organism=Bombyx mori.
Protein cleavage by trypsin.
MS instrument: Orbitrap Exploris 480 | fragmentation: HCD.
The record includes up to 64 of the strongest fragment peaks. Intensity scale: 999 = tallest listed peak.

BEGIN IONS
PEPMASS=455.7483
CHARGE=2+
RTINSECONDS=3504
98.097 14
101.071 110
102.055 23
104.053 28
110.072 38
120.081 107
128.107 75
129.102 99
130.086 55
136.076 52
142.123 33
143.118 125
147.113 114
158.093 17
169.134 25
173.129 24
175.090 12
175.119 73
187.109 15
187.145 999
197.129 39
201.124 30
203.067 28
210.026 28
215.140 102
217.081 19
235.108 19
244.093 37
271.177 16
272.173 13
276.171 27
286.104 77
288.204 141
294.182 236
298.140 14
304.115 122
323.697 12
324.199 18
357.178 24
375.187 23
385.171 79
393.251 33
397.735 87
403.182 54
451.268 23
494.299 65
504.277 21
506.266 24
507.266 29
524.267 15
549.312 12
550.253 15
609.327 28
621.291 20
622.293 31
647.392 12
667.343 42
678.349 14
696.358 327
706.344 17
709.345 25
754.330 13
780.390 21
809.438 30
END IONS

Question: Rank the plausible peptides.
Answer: TLSDTVFK
Reliability: confident, 99%

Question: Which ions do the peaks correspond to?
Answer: 147.113 (y(1)), 294.182 (y(2)), 393.251 (y(3)), 494.299 (y(4)), 609.327 (y(5)), 696.358 (y(6)), 809.438 (y(7)), 215.140 (b(2)), 129.102 (y(1)-H2O), 130.086 (y(1)-NH3), 276.171 (y(2)-H2O), 678.349 (y(6)-H2O), 197.129 (b(2)-H2O), 187.145 (a(2)), 173.129 (int. LS-CO), 201.124 (int. LS), 203.067 (int. SD), 217.081 (int. DT), 286.104 (int. SDT-H2O), 304.115 (int. SDT), 403.182 (int. SDTV), 120.081 (imm(F))